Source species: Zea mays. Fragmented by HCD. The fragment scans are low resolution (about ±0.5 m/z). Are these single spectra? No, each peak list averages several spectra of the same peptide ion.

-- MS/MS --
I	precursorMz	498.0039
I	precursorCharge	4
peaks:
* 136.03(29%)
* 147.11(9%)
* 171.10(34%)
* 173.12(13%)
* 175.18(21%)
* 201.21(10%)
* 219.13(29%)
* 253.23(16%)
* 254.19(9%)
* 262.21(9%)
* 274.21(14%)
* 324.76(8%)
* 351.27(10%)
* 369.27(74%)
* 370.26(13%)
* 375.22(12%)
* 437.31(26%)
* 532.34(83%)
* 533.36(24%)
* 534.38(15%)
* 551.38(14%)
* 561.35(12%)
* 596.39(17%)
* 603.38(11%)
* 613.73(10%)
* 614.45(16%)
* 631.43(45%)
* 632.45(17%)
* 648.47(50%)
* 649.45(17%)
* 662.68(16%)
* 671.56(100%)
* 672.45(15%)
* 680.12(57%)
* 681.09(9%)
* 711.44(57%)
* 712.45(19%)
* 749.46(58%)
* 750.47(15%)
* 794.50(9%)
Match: RPDYVPNRIDDPNYVR, near certain
Mods: none; Calculated mass: 1987.9864 Da; Cleavages seen: 8 of 15; Residues whose order the peaks leave open: R1-D3, P6-D11
Peak labels:
mz,ion
136.03,imm(Y)
175.18,y1
274.21,y2
324.76,y5++
351.27,b3-H2O
369.27,b3
370.26,b3 iso1
437.31,y3
532.34,b4
551.38,y4
603.38,a5
631.43,b5 or y10++
648.47,y5
649.45,y5 iso1
671.56,b11++
680.12,y11++